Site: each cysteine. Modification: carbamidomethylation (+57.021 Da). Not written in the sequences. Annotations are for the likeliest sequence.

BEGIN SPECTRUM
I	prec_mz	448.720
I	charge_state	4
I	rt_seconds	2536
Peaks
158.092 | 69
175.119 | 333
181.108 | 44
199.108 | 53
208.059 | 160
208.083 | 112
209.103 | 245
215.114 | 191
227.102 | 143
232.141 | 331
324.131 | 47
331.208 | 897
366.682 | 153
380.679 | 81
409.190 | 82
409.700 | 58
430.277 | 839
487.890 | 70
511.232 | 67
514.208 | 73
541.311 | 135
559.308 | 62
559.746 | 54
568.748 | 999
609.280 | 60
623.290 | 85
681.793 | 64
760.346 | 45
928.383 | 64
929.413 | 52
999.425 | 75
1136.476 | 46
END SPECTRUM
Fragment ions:
158.092,y1-NH3
175.119,y1
181.108,a2
199.108,int(PE-CO)
209.103,b2
215.114,y2-NH3
227.102,int(PE)
232.141,y2
324.131,b3
331.208,y3
380.679,b6++
409.190,b7++
430.277,y4
487.890,b13+++
511.232,b9++
541.311,y5-H2O
559.746,b10-H2O++
568.748,b10++
623.290,b5
681.793,b12++
760.346,b6
1136.476,b10
Sequence: HADIWHGFGDPEVVGR
Estimated probability: 99%
Chemical formula: C81H114N24O23
Calculated mass: 1790.8489 Da
Bond coverage: 11 of 15
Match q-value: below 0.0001
Residues whose order the peaks leave open: H1-A2, I4-W5, F8-G9, P11-E12

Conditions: Organism of origin: Amycolatopsis mediterranei S699. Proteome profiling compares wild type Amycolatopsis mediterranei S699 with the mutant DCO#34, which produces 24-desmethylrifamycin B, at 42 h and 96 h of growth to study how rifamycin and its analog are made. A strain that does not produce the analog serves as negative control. Recorded for this sample: material: cells. Digestion was done with trypsin. Spectra from Q Exactive.